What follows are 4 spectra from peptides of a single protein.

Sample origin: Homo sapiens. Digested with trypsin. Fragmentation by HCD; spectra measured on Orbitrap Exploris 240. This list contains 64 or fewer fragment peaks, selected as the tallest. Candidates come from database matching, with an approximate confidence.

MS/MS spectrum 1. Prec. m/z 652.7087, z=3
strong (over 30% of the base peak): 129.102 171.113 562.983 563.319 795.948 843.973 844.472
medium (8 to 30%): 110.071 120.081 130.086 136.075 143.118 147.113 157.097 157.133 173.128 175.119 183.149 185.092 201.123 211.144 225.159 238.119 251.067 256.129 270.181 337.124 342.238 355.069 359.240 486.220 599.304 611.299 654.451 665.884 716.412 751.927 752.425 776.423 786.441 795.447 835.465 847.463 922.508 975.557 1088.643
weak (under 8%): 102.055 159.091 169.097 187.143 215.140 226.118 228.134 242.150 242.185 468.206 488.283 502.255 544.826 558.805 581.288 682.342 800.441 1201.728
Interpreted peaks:
immonium E 102.055
a2 143.118
b2 171.113
y1 175.119
int. PSA-H2O 238.119
a3 242.185
int. PSA 256.129
b3 270.181
y3 359.240
int. PSATE 486.220
y9 2+ 488.283
y10 2+ 544.826
y16 3+ 562.983
y16 3+ iso1 563.319
int. PSATEI 599.304
y12 2+ 665.884
y13 2+ 716.412
y14 2+ 751.927
y14 2+ iso1 752.425
y7 776.423
y15-H2O 2+ 786.441
y15 2+ 795.447
y15 2+ iso1 795.948
y16-NH3 2+ 835.465
y16 2+ 843.973
y16 2+ iso1 844.472
y8 847.463
y9 975.557
y10 1088.643
y11 1201.728
Sequence: IGVPSATEIIKASSKDAIR
Certainty: 0.99
Lower-ranked matches: none in contention

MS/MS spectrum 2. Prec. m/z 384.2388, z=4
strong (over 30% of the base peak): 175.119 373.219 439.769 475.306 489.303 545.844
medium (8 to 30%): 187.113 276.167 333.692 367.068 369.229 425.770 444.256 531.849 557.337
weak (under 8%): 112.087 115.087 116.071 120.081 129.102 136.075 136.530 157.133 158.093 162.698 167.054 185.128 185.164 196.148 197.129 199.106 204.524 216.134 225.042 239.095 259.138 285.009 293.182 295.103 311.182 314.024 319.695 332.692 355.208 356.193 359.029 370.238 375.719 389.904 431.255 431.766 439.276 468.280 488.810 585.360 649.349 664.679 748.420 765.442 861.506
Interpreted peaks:
immonium R-NH3 112.087
int. LA-CO 157.133
y1-NH3 158.093
y1 175.119
int. LA 185.128
y3 2+ 187.113
int. PT 199.106
y2-NH3 259.138
y2 276.167
b6 2+ 333.692
y3-H2O 355.208
y3-NH3 356.193
y3 373.219
b8-NH3 2+ 431.255
b8 2+ 439.769
y4 444.256
b9 2+ 489.303
b10 2+ 545.844
y5 557.337
b6-NH3 649.349
b7-NH3 748.420
b7 765.442
b8-NH3 861.506
Sequence: RGRAPQVLVLAPTR
Certainty: 0.99
Lower-ranked matches: none in contention

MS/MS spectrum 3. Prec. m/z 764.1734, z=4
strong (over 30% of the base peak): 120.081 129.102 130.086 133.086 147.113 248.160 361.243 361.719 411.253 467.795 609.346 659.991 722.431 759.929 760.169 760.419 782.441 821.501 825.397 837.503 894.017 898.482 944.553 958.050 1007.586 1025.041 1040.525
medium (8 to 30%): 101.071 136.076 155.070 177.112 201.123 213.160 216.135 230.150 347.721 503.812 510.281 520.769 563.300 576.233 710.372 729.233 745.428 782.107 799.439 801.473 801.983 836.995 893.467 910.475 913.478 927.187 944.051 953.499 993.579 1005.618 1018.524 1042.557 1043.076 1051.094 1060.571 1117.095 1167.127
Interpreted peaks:
immonium Q 101.071
immonium F 120.081
y1-H2O 129.102
y1-NH3 130.086
y1 147.113
int. VL 213.160
int. SK 216.135
y2-H2O 230.150
y2 248.160
y3 361.243
b7 2+ 361.719
b8 2+ 411.253
b9 2+ 467.795
b5 510.281
y9 2+ 520.769
y5 563.300
b6 609.346
y6 710.372
b7 722.431
b22 3+ 782.107
b22 3+ iso1 782.441
b15 2+ 801.473
b8 821.501
y7 825.397
b16 2+ 836.995
b16 2+ iso1 837.503
b17 2+ 894.017
b25 3+ 898.482
y8 953.499
b18 2+ 958.050
b10 1005.618
b19 2+ 1007.586
y18 2+ 1025.041
y9 1040.525
b20 2+ 1051.094
y20 2+ 1117.095
Sequence: GRAPQVLVLAPTRELANQVSKDFSDITK
Certainty: 0.99
Lower-ranked matches: none in contention

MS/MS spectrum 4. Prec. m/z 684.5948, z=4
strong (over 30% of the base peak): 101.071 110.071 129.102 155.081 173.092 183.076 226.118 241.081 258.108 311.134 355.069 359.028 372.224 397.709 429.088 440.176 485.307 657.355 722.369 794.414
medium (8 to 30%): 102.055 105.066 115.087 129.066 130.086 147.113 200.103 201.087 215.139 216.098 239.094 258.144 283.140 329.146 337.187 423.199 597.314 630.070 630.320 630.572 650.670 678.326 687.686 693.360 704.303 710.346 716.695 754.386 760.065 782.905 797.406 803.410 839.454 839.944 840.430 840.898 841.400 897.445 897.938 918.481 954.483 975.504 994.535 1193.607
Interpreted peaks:
immonium Q 101.071
a1 102.055
immonium H 110.071
y1-H2O 129.102
y1-NH3 130.086
y1 147.113
a2 173.092
b2-H2O 183.076
int. AQ 200.103
b2 201.087
int. SQ 216.098
int. PQ 226.118
int. QE 258.108
y2-NH3 258.144
b3-H2O 311.134
b3 329.146
y3 372.224
y7 2+ 397.709
int. LHGD 423.199
b4-H2O 440.176
y4 485.307
y11 2+ 597.314
y18 3+ 650.670
y6 657.355
y19 3+ 693.360
y13-NH3 2+ 710.346
y20 3+ 722.369
y21 3+ 760.065
y14 2+ 782.905
y7 794.414
y15 2+ 839.454
y17 2+ 918.481
y18 2+ 975.504
y9 994.535
Sequence: EAQELSQNSAIKQDAQSLHGDIPQK
Certainty: 0.99
Lower-ranked matches: none in contention

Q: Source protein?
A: Nucleolar RNA helicase 2 (DDX21, Q9NR30).

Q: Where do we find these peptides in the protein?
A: RGRAPQVLVLAPTR (257-270), GRAPQVLVLAPTRELANQVSKDFSDITK (258-285), EAQELSQNSAIKQDAQSLHGDIPQK (450-474), IGVPSATEIIKASSKDAIR (563-581).

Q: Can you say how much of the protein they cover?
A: 73 of 783 residues covered (9%).